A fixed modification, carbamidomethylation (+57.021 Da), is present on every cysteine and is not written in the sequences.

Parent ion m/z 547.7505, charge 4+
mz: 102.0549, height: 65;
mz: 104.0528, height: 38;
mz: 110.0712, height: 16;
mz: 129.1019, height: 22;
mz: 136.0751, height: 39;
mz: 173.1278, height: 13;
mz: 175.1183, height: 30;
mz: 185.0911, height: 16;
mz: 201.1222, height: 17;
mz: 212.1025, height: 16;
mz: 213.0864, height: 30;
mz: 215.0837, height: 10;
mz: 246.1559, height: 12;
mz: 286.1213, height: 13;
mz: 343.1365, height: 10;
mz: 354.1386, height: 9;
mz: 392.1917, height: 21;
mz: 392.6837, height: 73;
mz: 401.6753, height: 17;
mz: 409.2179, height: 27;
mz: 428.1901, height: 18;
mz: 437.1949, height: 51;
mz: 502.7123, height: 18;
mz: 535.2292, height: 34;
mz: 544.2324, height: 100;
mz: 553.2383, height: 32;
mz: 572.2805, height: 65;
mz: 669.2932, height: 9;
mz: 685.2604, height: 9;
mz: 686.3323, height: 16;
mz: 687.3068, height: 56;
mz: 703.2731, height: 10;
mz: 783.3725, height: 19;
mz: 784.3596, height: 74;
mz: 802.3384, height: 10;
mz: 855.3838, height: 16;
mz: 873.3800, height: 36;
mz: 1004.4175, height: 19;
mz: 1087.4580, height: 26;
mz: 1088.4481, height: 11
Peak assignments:
102.05	a1
104.05	immonium M
110.07	immonium H
136.08	immonium Y
173.13	internal TV-CO
175.12	y1
185.09	internal PN(deam)-CO
201.12	internal TV
213.09	internal PN(deam)
246.16	y2
343.14	b6-H2O++
354.14	b3
392.19	y3-NH3
392.68	y6++
401.68	b7++
409.22	y3
428.19	b8-H2O++
437.19	b8++
502.71	b9++
544.23	b10-H2O++
553.24	b10++
572.28	y4
685.26	b6-H2O
687.31	y5
703.27	b6
784.36	y6
802.34	b7
873.38	b8
1004.42	b9
1087.46	b10-H2O
Putative peptide: ESHPHDVAMTVEAPN(deam)YYAR 98%
Modifications: deamidation on N15
Elemental formula: C95H138N26O32S
Precursor error: +1.7 ppm
Share of listed intensity explained: 85%
Backbone bonds with an ion: 12 of 18
Neutral mass: 2186.973 Da
Order not fixed by the main ion series: E1-H3, P4-D6, V11-A13

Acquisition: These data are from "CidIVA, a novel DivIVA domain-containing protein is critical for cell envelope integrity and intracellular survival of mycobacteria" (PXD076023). Sample conditions: organism: Mycobacterium smegmatis; material: cell lysate immunoprecipitate; treatment: anti-FLAG pull-down; time: 12 h growth. Proteolysis was carried out with trypsin. The spectra come from orbitrap, and fragmentation was by HCD.